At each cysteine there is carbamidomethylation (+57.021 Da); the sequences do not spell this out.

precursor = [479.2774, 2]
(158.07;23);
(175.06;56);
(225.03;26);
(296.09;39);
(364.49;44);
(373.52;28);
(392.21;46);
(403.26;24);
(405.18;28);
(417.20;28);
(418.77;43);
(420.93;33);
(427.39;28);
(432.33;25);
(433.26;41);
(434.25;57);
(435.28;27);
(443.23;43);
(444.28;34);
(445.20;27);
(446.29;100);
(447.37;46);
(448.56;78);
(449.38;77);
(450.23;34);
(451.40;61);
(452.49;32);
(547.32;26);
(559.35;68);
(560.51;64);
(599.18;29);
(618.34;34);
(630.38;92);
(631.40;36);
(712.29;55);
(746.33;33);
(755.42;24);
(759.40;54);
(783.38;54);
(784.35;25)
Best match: [+42.0106]-REALSLAR - 0.90
Modified residues: acetylation on the N-terminus
Cleavages seen: 7 of 7
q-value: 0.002
Protein match: Uncharacterized protein (C4B63_20g45, A0A2V2VKB0)
Residues: 139-146
Species: Trypanosoma cruzi
Assignments: y1-NH3+ (158.07); y1+ (175.06); y4+ (446.29); y5+ (559.35); b5+ (599.18); y6+ (630.38); y6+ 13C (631.40); b6+ (712.29); a7+ (755.42); y7+ (759.40); b7+ (783.38); b7+ 13C (784.35)

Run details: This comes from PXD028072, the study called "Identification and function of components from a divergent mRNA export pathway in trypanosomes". Biological source: Trypanosoma cruzi Dm28c. Conditions of this sample: strain: Dm28c; treatment: pull-down bait TcSub2. Digest: trypsin. What were the spectra measured on? LTQ Orbitrap XL ETD. MS2 resolution: low (0.5 m/z tolerance).